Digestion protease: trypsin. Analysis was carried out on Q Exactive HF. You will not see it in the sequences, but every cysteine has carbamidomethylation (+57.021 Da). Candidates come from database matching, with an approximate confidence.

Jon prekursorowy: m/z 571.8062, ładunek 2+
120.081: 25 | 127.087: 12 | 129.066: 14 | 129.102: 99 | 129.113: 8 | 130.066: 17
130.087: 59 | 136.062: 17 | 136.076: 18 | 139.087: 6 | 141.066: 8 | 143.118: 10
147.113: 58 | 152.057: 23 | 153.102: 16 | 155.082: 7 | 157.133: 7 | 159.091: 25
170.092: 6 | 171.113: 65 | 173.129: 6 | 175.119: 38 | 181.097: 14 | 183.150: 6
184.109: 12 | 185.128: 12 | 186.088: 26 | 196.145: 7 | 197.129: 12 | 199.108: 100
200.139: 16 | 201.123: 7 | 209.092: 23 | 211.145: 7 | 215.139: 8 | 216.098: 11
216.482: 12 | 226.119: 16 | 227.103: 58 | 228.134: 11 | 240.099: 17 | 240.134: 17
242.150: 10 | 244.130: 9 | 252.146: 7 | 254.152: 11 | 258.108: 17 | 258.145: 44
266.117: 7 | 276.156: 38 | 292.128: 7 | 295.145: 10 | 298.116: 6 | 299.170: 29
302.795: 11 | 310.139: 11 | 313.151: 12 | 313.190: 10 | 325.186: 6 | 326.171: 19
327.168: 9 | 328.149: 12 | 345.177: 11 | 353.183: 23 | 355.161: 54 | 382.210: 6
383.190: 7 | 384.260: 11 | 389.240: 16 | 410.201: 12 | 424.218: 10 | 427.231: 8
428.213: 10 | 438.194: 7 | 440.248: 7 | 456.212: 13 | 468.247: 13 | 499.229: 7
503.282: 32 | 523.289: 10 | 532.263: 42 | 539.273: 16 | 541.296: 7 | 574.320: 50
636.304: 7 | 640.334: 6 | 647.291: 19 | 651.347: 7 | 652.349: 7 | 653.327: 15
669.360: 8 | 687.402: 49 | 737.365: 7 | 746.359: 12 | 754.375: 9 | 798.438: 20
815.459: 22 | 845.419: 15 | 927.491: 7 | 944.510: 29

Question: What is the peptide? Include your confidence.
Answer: TPEQLANIEK
Confidence in the match: 0.99
Other candidates: none

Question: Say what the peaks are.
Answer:
| m/z | ion |
|---|---|
| 129.102 | y1-H2O |
| 130.087 | y1-NH3 |
| 147.113 | y1 |
| 171.113 | a2 |
| 181.097 | b2-H2O |
| 199.108 | b2 |
| 258.145 | y2-H2O |
| 276.156 | y2 |
| 299.170 | int LAN |
| 310.139 | b3-H2O |
| 313.190 | int QLA |
| 328.149 | b3 |
| 355.161 | int PEQ |
| 389.240 | y3 |
| 428.213 | a4 |
| 438.194 | b4-H2O |
| 456.212 | b4 |
| 468.247 | int PEQL |
| 503.282 | y4 |
| 574.320 | y5 |
| 640.334 | b6 |
| 653.327 | int PEQLAN |
| 687.402 | y6 |
| 754.375 | b7 |
| 798.438 | y7-NH3 |
| 815.459 | y7 |
| 927.491 | y8-NH3 |
| 944.510 | y8 |
Apparently also in the isolation window: NKPSQWQVVDGYHR/3 at m/z 571.95, with y1 175.119, b4 427.231, y4 532.263, y5 647.291, y6 746.359